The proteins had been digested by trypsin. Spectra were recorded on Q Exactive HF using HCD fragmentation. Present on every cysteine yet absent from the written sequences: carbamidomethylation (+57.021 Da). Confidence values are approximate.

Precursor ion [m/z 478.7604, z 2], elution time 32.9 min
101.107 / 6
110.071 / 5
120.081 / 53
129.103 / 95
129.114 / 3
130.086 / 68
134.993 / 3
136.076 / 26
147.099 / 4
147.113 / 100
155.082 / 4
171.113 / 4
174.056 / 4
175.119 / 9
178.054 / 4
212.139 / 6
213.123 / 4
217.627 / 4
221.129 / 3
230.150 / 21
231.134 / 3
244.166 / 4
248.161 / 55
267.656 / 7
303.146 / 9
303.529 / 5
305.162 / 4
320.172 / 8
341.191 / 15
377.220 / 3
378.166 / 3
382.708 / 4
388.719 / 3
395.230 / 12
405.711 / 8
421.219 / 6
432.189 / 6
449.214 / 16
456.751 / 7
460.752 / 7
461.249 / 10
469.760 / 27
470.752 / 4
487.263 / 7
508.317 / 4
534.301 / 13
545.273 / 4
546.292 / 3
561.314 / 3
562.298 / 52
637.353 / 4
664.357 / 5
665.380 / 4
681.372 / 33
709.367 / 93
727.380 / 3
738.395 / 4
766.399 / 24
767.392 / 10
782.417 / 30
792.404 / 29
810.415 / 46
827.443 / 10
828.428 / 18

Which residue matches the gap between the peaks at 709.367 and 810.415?
The gap is 101.048, which matches threonine (T), residue mass 101.048.

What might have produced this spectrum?
YREIFTK (90%)

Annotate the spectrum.
101.107 imm(K), 120.081 imm(F), 129.103 y1-H2O, 129.114 imm(R), 130.086 y1-NH3, 136.076 imm(Y), 147.113 y1, 230.150 y2-H2O, 231.134 y2-NH3, 248.161 y2, 303.146 b2-NH3, 320.172 b2, 377.220 y3-H2O, 388.719 y6-NH3++, 395.230 y3, 405.711 b6++, 421.219 a3, 432.189 b3-NH3, 449.214 b3, 469.760 precursor-H2O++, 508.317 y4, 534.301 a4, 545.273 b4-NH3, 562.298 b4, 637.353 y5, 681.372 a5, 709.367 b5, 782.417 a6, 792.404 b6-H2O, 810.415 b6

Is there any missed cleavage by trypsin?
1, after R2.

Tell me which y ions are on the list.
y1, y2, y3, y4 and y5.

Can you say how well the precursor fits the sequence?
With a calculated m/z of 478.7636, the error comes to -6.8 ppm.

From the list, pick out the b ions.
b2, b3, b4, b5 and b6.